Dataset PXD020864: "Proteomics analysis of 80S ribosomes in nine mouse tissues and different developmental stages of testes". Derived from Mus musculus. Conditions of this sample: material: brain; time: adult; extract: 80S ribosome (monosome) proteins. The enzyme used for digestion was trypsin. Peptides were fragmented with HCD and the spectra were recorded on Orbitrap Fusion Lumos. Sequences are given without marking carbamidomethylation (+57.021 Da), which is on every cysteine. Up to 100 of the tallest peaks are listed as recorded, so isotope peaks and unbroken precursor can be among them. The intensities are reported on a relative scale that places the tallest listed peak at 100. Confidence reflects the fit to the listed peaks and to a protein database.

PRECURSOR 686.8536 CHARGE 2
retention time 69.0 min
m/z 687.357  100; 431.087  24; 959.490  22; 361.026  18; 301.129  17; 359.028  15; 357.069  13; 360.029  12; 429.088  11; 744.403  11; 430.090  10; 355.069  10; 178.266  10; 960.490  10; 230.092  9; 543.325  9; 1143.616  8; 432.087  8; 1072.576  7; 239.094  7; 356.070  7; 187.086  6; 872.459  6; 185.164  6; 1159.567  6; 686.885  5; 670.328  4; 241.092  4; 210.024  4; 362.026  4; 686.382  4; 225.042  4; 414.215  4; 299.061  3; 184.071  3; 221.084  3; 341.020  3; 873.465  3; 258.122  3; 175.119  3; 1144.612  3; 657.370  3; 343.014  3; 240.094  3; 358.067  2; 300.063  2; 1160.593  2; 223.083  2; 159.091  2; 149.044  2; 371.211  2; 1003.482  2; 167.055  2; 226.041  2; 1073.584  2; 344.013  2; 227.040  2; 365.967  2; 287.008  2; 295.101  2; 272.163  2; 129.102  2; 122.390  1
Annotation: 175.119 y1, 543.325 y5, 657.370 y6, 744.403 y7, 872.459 y8, 959.490 y9, 1072.576 y10, 1143.616 y11, 230.092 b1, 301.129 b2, 414.215 b3, 272.163 int ALS, 159.091 imm(W), 873.465 y8 M+1, 960.490 y9 M+1, 1073.584 y10 M+1, 1144.612 y11 M+1
Best candidate: [+43.0058]-WALSQSNPSALR 0.90
Modified residues: carbamylation on the N-terminus
Formula: C59H93N19O19
Calculated monoisotopic mass: 1371.6895 Da
Precursor mass error: +2.3 ppm
Intensity explained: 26%
Bonds covered: 8 of 11
Source protein: Transitional endoplasmic reticulum ATPase (Vcp, Q01853)
Residues: 454-465
Residues the ladder does not order: P8-L11